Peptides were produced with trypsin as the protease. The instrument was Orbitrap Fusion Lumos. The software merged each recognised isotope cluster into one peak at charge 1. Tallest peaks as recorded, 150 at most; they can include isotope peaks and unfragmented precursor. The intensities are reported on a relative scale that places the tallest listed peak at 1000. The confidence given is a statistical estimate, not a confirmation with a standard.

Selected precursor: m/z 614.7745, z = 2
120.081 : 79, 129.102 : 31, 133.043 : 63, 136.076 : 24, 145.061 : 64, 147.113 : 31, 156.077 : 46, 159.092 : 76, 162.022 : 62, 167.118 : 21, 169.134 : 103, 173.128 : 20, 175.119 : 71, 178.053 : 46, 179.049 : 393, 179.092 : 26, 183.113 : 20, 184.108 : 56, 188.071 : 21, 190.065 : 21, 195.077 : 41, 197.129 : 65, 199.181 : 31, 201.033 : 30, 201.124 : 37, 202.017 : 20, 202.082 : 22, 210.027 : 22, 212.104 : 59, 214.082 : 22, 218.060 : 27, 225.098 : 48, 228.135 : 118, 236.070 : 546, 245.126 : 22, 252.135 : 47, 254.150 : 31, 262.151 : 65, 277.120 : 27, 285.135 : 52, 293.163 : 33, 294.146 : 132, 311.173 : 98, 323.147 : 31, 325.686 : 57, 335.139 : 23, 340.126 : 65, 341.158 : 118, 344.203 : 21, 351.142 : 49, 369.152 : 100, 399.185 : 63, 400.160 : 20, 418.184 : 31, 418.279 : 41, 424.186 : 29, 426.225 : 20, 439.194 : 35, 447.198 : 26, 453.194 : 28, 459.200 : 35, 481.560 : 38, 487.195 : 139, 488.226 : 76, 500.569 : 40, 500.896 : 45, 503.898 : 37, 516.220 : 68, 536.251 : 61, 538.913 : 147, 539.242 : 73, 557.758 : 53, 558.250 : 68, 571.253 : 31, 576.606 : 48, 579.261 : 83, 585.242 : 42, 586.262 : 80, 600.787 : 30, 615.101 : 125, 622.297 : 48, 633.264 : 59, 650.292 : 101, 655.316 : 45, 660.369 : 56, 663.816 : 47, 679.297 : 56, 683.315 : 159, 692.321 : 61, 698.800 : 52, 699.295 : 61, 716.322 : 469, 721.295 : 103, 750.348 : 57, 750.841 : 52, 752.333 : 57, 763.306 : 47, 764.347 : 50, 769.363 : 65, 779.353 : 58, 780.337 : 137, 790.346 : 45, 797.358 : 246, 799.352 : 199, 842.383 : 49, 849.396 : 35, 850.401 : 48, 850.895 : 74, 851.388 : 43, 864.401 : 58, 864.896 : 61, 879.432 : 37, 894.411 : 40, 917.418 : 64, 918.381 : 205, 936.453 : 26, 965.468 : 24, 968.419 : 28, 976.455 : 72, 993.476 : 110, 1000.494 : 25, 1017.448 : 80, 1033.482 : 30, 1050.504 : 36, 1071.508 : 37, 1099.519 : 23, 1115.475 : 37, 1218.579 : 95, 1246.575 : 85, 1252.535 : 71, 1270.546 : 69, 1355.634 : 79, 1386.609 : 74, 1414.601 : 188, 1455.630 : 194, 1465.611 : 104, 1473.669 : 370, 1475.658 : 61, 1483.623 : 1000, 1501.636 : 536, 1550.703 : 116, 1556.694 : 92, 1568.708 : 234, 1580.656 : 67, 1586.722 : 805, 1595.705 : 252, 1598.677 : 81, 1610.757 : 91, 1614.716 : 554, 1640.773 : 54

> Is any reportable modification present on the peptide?
Yes, specifically carbamidomethylation on C11.

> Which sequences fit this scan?
NPVSDHFPVGC(cam)
Confidence: 0.99

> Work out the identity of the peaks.
imm. F 120.08 | imm. C(cam) 133.04 | y1 179.05 | a2 184.11 | b2-NH3 195.08 | b2 212.10 | y2-H2O 218.06 | y2 236.07 | int(PVG) 254.15 | b3-H2O 293.16 | b3-NH3 294.15 | b3 311.17 | y3 335.14 | int(SDH) 340.13 | b7++ 399.19 | int(DHF) 400.16 | b8-NH3++ 439.19 | int(SDHF) 487.20 | int(PVSDH) 536.25 | y10++ 557.76 | y5 579.26 | a6 622.30 | b6-NH3 633.26 | b6 650.29 | int(PVSDHF) 683.32 | y6 716.32 | a7 769.36 | b7-H2O 779.35 | b7-NH3 780.34 | b7 797.36 | b8 894.41 | y8 918.38 | b9-NH3 976.46 | b9 993.48 | y9 1017.45 | b10-NH3 1033.48 | b10 1050.50

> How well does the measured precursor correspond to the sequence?
The calculated m/z comes out at 614.7744, for an error of +0.2 ppm.